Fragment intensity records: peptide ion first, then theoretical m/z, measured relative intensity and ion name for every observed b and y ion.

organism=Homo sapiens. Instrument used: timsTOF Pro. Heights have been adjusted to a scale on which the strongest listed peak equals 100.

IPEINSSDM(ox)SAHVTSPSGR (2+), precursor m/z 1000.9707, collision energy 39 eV
503.257 100 y5
567.314 50 b5
604.305 65 y6
654.346 35 b6
840.432 56 y8
856.405 28 b8
1003.440 27 b9

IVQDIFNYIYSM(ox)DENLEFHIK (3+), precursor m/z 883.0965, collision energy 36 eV
341.218 48 b3
397.256 20 y3
456.245 80 b4
544.324 45 y4
569.329 46 b5
646.303 66 y10(2+)
673.367 100 y5
689.819 57 y11(2+)
716.398 33 b6
771.351 46 y12(2+)
786.451 39 y6
827.893 58 y13(2+)
830.441 91 b7
900.494 26 y7
909.424 49 y14(2+)
966.446 70 y15(2+)
993.504 46 b8
1029.536 31 y8
1039.980 26 y16(2+)
1096.522 54 y17(2+)
1106.588 23 b9
1144.563 24 y9
1154.036 29 y18(2+)
1218.065 86 y19(2+)
1267.599 31 y20(2+)
1378.631 31 y11
1541.694 8 y12

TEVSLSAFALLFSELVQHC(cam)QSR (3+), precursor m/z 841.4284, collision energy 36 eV
417.198 82 b4
550.240 100 y4
835.420 67 b8
844.433 75 y14(2+)
917.967 71 y15(2+)
997.002 77 y17(2+)
1027.510 64 y8
1097.060 95 y19(2+)
1146.594 69 y20(2+)

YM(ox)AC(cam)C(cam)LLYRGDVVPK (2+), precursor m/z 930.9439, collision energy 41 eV
244.166 92 y2
442.302 72 y4
614.351 60 y6
702.204 40 b5
770.452 44 y7
933.515 48 y8
1419.585 100 b11
1479.745 45 y12
1518.654 52 b12
1617.722 7 b13

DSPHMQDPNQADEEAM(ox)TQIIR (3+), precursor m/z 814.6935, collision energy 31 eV
288.203 47 y2
529.346 76 y4
575.733 6 b10(2+)
611.251 74 b11(2+)
630.393 100 y5
646.811 82 y11(2+)
696.277 25 b6
733.286 58 b13(2+)
777.429 75 y6
797.807 45 b14(2+)
811.304 37 b7
816.388 84 y14(2+)
848.466 49 y7
977.508 6 y8
1022.400 42 b9
1106.551 38 y9
1221.495 47 b11
1292.615 39 y11

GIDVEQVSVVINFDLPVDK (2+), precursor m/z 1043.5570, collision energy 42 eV
385.208 16 b4
458.261 100 y4
514.251 37 b5
571.345 40 y5
642.309 13 b6
686.372 69 y6
741.378 29 b7
828.410 37 b8
833.440 23 y7
927.478 16 b9
947.483 65 y8
1026.547 27 b10
1060.567 23 y9
1159.636 31 y10
1258.704 26 y11
1701.906 23 y15

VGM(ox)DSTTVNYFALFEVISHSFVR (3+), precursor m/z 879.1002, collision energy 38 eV
419.159 53 b4
421.256 41 y3
423.235 53 y7(2+)
472.769 100 y8(2+)
506.192 13 b5
508.288 40 y4
607.239 56 b6
645.347 24 y5
667.367 57 y11(2+)
702.885 51 y12(2+)
708.287 41 b7
732.379 33 y6
845.463 42 y7
914.973 43 y15(2+)
921.398 23 b9
944.531 27 y8
1015.031 48 y17(2+)
1065.555 46 y18(2+)
1073.574 19 y9
1084.462 10 b10
1108.022 34 b20(2+)
1109.071 56 y19(2+)
1220.642 28 y10

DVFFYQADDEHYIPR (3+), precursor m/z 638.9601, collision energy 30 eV
272.172 42 y2
362.171 46 b3
385.256 29 y3
548.319 29 y4
558.259 87 y9(2+)
622.289 100 y10(2+)
685.378 26 y5
703.820 70 y11(2+)
850.889 53 y13(2+)
871.398 43 b7
929.448 31 y7
1115.512 35 y9

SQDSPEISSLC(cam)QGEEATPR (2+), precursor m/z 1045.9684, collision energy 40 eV
757.336 43 b7
759.363 57 y7
844.368 54 b8
1044.484 57 b10
1047.452 100 y9
1247.568 58 y11

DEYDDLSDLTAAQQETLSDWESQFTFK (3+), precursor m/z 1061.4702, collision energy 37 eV
294.181 54 y2
395.229 83 y3
523.167 80 b4
542.297 39 y4
638.194 24 b5
670.356 51 y5
694.330 81 y11(2+)
751.278 43 b6
757.388 39 y6
809.375 79 y13(2+)
838.310 24 b7
873.404 56 y14(2+)
886.430 72 y7
937.434 100 y15(2+)
953.337 49 b8
972.952 52 y16(2+)
1058.995 60 y18(2+)
1066.421 57 b9
1072.510 68 y8
1167.469 28 b10
1187.537 64 y9
1216.566 32 y21(2+)
1238.506 65 b11
1274.569 40 y10
1488.701 32 y12

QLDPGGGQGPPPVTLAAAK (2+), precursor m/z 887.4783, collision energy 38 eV
454.230 95 b4
473.308 42 y5
511.251 44 b5
625.294 100 b7
753.353 86 b8
770.477 62 y8
810.374 50 b9
867.530 70 y9
907.427 71 b10
964.583 87 y10
1021.604 50 y11